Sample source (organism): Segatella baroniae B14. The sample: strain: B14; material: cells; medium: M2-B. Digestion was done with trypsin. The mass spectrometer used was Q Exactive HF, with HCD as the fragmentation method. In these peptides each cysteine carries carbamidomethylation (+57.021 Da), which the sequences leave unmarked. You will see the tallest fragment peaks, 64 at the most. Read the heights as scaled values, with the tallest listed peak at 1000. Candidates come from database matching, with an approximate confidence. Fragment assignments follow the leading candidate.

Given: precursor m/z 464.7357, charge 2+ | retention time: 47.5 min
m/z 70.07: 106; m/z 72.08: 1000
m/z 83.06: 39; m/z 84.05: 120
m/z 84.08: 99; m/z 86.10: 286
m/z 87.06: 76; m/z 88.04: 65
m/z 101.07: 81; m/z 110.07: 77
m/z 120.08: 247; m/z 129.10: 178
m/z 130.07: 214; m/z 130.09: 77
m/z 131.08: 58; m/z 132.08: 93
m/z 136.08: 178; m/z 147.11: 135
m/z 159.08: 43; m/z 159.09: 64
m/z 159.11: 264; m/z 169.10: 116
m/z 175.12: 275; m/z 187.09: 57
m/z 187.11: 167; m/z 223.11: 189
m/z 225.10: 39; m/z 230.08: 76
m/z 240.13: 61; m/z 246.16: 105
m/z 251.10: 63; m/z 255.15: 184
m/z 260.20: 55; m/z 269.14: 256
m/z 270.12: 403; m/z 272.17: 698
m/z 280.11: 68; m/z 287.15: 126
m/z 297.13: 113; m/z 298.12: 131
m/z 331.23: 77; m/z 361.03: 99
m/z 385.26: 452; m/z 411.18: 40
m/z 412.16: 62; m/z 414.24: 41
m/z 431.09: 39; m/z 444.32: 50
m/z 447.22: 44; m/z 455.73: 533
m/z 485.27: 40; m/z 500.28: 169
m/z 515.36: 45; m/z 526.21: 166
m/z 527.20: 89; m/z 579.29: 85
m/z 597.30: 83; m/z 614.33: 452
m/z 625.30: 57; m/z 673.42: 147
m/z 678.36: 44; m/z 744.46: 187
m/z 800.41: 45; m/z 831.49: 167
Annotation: y1 at 175.12; y2 at 272.17; y3 at 385.26; y4 at 500.28; y5 at 614.33; y6 at 800.41; y2-NH3 at 255.15; y5-NH3 at 597.30; b2-H2O at 297.13; b2-NH3 at 298.12; b3-H2O at 411.18; b3-NH3 at 412.16; b4-H2O at 526.21; a1 at 101.07; a2 at 287.15; parent-H2O^2 at 455.73; int ND at 230.08; immonium P at 70.07; immonium Q-NH3 at 84.05; immonium L/I at 86.10; immonium N at 87.06; immonium D at 88.04; immonium W at 159.09
Putative peptide: QWNDIPR
Confidence in the match: 99%
Runners-up: none close
Molecular formula: C41H61N13O12
Precursor mass error: +0.6 ppm
Share of listed intensity explained: 44%
Cleavages seen: 6 of 6
Protein match: SGNH hydrolase-type esterase domain-containing protein (PBR_1600, D8DVJ4)
Species: Segatella baroniae
Precursor neutral mass: 927.457 Da
Residues whose order the peaks leave open: none